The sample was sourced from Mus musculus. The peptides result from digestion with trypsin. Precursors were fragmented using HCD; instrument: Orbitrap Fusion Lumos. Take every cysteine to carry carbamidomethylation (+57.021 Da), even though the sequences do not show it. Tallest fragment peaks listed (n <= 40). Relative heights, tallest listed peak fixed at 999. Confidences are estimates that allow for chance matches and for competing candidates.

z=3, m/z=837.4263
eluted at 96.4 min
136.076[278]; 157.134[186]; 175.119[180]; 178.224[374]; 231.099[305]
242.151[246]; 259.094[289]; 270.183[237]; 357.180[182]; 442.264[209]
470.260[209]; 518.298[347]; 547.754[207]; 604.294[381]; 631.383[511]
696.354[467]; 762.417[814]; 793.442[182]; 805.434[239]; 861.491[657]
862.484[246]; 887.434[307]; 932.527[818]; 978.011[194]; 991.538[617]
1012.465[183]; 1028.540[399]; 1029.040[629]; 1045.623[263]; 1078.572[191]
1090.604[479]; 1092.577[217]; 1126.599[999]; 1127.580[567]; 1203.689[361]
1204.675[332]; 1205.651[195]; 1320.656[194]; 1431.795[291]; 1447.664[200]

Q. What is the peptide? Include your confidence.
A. EEPVTMTHPGTGDIIAVMITELR [99%]

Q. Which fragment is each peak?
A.
175.119  y1
231.099  a2
259.094  b2
518.298  y4
631.383  y5
762.417  y6
793.442  y15^2+
861.491  y7
932.527  y8
978.011  y18^2+
1028.540  y19^2+
1029.040  y19^2+ isotope
1045.623  y9
1126.599  y21^2+
1431.795  y13
1447.664  b14-H2O

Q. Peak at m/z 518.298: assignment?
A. The m/z 518.298 peak is y4, meaning the last 4 residues (TELR), charge 1+.